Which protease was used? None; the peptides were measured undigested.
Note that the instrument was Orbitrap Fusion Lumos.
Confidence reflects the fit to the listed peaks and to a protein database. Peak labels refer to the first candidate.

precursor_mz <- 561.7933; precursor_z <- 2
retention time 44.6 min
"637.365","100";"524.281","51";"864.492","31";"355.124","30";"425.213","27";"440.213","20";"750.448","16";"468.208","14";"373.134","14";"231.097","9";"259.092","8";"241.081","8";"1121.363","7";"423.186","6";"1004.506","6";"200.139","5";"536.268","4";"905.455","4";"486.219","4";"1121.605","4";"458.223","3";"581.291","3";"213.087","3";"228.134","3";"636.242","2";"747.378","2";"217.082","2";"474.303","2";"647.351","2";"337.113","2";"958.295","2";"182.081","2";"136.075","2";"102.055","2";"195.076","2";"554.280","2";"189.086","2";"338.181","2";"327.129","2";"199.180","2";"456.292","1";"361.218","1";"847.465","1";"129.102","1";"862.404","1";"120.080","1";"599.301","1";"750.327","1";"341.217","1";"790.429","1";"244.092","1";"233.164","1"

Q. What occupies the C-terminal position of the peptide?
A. It is tyrosine (Y).

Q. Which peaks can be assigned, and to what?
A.
  182.08 y(1)
  338.18 y(2)
  425.21 y(3)
  524.28 y(4)
  637.37 y(5)
  750.45 y(6)
  864.49 y(7)
  259.09 b(2)
  373.13 b(3)
  486.22 b(4)
  599.30 b(5)
  847.47 y(7)-NH3
  241.08 b(2)-H2O
  355.12 b(3)-H2O
  468.21 b(4)-H2O
  581.29 b(5)-H2O
  102.06 a(1)
  231.10 a(2)
  458.22 a(4)
  200.14 internal NI-CO
  228.13 internal NI
  244.09 internal EN
  341.22 internal NIL
  456.29 internal LVSR
  136.08 imm. Y

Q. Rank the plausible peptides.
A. EENILVSRY
Confidence: 99%

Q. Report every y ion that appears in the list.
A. y1, y2, y3, y4, y5, y6 and y7.